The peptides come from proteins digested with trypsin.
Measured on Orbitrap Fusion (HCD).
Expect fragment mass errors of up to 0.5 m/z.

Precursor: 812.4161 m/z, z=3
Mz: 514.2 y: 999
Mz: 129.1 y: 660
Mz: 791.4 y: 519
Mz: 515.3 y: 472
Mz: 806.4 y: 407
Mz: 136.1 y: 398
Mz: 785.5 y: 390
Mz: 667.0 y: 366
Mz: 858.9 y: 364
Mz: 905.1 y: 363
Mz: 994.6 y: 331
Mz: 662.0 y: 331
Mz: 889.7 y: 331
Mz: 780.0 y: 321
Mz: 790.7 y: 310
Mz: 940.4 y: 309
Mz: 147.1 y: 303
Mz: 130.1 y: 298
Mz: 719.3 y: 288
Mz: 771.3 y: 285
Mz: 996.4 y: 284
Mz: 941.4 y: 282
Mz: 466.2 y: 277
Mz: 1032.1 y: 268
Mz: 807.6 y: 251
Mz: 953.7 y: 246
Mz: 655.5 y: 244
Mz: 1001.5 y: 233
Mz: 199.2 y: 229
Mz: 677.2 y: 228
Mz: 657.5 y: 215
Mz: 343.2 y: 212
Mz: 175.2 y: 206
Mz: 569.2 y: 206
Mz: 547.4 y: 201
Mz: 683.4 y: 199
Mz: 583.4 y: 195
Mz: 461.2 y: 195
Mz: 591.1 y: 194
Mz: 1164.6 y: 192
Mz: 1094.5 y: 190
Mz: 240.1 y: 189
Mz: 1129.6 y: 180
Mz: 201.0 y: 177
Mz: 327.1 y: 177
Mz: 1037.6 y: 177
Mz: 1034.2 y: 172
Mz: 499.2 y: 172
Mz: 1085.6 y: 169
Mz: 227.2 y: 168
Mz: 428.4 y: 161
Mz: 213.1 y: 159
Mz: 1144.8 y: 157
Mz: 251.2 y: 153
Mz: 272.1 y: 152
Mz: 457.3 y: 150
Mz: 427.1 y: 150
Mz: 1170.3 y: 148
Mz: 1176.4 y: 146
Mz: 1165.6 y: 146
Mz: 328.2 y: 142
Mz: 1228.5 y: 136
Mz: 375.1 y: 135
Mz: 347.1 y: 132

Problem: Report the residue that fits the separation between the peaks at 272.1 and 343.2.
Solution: Between the peaks lies a gap of 71.1, matching alanine (A), for which the residue mass is 71.0.

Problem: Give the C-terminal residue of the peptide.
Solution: Lysine (K)

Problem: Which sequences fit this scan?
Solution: RDATFKPDYLDGLVM[+15.9949]HVEKGK
Confidence: 0.99
Other contenders: -

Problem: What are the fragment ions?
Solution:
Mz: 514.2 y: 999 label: n/a
Mz: 129.1 y: 660 label: a1 or y1-H2O
Mz: 791.4 y: 519 label: n/a
Mz: 515.3 y: 472 label: n/a
Mz: 806.4 y: 407 label: precursor-H2O+++
Mz: 136.1 y: 398 label: imm. Y
Mz: 785.5 y: 390 label: n/a
Mz: 667.0 y: 366 label: n/a
Mz: 858.9 y: 364 label: y15++
Mz: 905.1 y: 363 label: n/a
Mz: 994.6 y: 331 label: n/a
Mz: 662.0 y: 331 label: b11++
Mz: 889.7 y: 331 label: n/a
Mz: 780.0 y: 321 label: n/a
Mz: 790.7 y: 310 label: n/a
Mz: 940.4 y: 309 label: n/a
Mz: 147.1 y: 303 label: y1
Mz: 130.1 y: 298 label: n/a
Mz: 719.3 y: 288 label: b6
Mz: 771.3 y: 285 label: n/a
Mz: 996.4 y: 284 label: y17++
Mz: 941.4 y: 282 label: n/a
Mz: 466.2 y: 277 label: b8++
Mz: 1032.1 y: 268 label: n/a
Mz: 807.6 y: 251 label: n/a
Mz: 953.7 y: 246 label: n/a
Mz: 655.5 y: 244 label: n/a
Mz: 1001.5 y: 233 label: n/a
Mz: 199.2 y: 229 label: n/a
Mz: 677.2 y: 228 label: n/a
Mz: 657.5 y: 215 label: n/a
Mz: 343.2 y: 212 label: b3
Mz: 175.2 y: 206 label: n/a
Mz: 569.2 y: 206 label: n/a
Mz: 547.4 y: 201 label: n/a
Mz: 683.4 y: 199 label: n/a
Mz: 583.4 y: 195 label: n/a
Mz: 461.2 y: 195 label: y4
Mz: 591.1 y: 194 label: n/a
Mz: 1164.6 y: 192 label: n/a
Mz: 1094.5 y: 190 label: b9
Mz: 240.1 y: 189 label: n/a
Mz: 1129.6 y: 180 label: n/a
Mz: 201.0 y: 177 label: n/a
Mz: 327.1 y: 177 label: n/a
Mz: 1037.6 y: 177 label: n/a
Mz: 1034.2 y: 172 label: n/a
Mz: 499.2 y: 172 label: n/a
Mz: 1085.6 y: 169 label: n/a
Mz: 227.2 y: 168 label: n/a
Mz: 428.4 y: 161 label: n/a
Mz: 213.1 y: 159 label: n/a
Mz: 1144.8 y: 157 label: n/a
Mz: 251.2 y: 153 label: n/a
Mz: 272.1 y: 152 label: b2
Mz: 457.3 y: 150 label: n/a
Mz: 427.1 y: 150 label: n/a
Mz: 1170.3 y: 148 label: n/a
Mz: 1176.4 y: 146 label: n/a
Mz: 1165.6 y: 146 label: n/a
Mz: 328.2 y: 142 label: n/a
Mz: 1228.5 y: 136 label: y11
Mz: 375.1 y: 135 label: n/a
Mz: 347.1 y: 132 label: n/a

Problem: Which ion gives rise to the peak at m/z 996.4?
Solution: What appears at m/z 996.4 is y17++, namely the last 17 residues (FKPDYLDGLVMHVEKGK), charge 2+.

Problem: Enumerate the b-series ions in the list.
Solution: b2, b3, b6, b8, b9 and b11.